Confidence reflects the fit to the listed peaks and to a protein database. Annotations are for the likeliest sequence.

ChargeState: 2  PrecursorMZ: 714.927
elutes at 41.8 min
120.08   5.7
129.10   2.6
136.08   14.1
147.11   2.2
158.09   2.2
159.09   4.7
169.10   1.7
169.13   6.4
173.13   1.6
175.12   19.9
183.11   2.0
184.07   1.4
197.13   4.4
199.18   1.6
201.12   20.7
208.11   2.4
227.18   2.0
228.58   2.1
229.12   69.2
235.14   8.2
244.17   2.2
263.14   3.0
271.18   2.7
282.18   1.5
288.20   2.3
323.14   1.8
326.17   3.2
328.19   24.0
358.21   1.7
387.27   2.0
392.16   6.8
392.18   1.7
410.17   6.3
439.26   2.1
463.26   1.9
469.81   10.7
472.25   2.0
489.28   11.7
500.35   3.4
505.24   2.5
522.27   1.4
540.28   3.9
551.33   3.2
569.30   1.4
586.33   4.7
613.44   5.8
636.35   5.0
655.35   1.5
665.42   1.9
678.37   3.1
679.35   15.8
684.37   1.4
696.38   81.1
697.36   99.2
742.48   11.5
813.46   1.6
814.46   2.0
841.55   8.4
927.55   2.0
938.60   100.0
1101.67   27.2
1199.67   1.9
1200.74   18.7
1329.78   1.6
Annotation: 136.08 imm. Y | 158.09 y1-NH3 | 169.13 int(PV-CO) | 175.12 y1 | 197.13 int(PV) | 199.18 int(LL-CO) | 201.12 a2 | 227.18 int(LL) | 229.12 b2 | 235.14 int(VY-CO) | 263.14 int(VY) | 326.17 int(PVE) | 328.19 b3 | 387.27 y3 | 392.18 int(EVY) | 439.26 int(PVEL) | 469.81 y8(2+) | 500.35 y4 | 551.33 y9(2+) | 613.44 y5 | 665.42 int(PVELLL) | 742.48 y6 | 841.55 y7 | 938.60 y8 | 1101.67 y9 | 1200.74 y10 | 1329.78 y11
Candidates, best first:
1. VEVYPVELLLVR - very likely
Mods: none | Molecular formula: C68H113N15O18 | Monoisotopic mass: 1427.8388 Da | Explained intensity: 56% | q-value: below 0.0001 | Organism: Homo sapiens | Precursor neutral mass: 1427.839 Da

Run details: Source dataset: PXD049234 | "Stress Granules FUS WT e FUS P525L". Source species: Homo sapiens. The study characterises the protein content of stress granules in a neural human cell model carrying wild-type FUS or the ALS-linked FUS P525L mutant. Stress granules induced by arsenite were immunoprecipitated through GFP-tagged G3BP1, with beads-only controls, in triplicate. The sample: material: stress granule immunoprecipitate; genotype: FUS P525L; treatment: anti-GFP pull-down (GFP-G3BP1); stress: sodium arsenite 0.5 mM. Digestion protease: trypsin. Tandem mass spectra were obtained on Orbitrap Exploris 480 by means of HCD fragmentation.